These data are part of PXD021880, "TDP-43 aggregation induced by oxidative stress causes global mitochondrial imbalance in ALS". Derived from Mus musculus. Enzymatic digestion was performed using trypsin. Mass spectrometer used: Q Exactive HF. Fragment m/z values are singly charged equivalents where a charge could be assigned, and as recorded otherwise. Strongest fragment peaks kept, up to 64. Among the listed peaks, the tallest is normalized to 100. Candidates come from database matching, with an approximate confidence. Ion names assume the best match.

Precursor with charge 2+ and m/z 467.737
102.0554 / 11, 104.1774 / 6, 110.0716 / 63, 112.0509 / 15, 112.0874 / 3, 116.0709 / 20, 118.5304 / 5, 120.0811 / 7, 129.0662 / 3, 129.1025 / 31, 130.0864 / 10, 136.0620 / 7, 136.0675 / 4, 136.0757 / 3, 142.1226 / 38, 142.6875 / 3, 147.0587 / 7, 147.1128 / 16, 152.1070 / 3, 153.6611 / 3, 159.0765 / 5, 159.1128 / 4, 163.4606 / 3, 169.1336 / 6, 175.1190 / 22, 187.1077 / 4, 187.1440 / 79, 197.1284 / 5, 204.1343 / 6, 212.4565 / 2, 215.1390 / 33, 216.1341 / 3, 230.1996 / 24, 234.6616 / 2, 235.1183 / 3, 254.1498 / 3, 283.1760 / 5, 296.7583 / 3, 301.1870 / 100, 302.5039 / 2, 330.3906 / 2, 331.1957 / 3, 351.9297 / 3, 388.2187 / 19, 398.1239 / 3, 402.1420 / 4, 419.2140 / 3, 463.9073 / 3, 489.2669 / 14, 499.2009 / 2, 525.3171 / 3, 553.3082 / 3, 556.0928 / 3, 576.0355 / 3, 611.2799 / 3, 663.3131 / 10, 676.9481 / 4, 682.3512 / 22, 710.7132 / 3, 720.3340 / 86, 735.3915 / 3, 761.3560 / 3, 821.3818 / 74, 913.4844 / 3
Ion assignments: {"y1+ +K": 147.1128, "y2+ +G": 204.1343, "y3+ +P": 301.1870, "y4+ +S": 388.2187, "y5+ +T": 489.2669, "y6+ +C(+71.04)": 663.3131, "y7+ +G": 720.3340, "y8+ +T": 821.3818, "b2+ +IT": 215.1390, "y1-H2O+": 129.1025, "y1-NH3+": 130.0864, "y2-NH3+": 187.1077, "y3-H2O+": 283.1760, "b2-H2O+": 197.1284, "b3-H2O+": 254.1498, "a2+": 187.1440, "int TG": 159.0765}
Hits:
1) ITGC(+71.04)TSPGK (0.90)
PTMs: propionamide on C4; Calculated monoisotopic mass: 933.4590 Da; Share of listed intensity explained: 59%; Bond coverage: 8 of 8; Taxon: Mus musculus; Order not shown by the fragments: none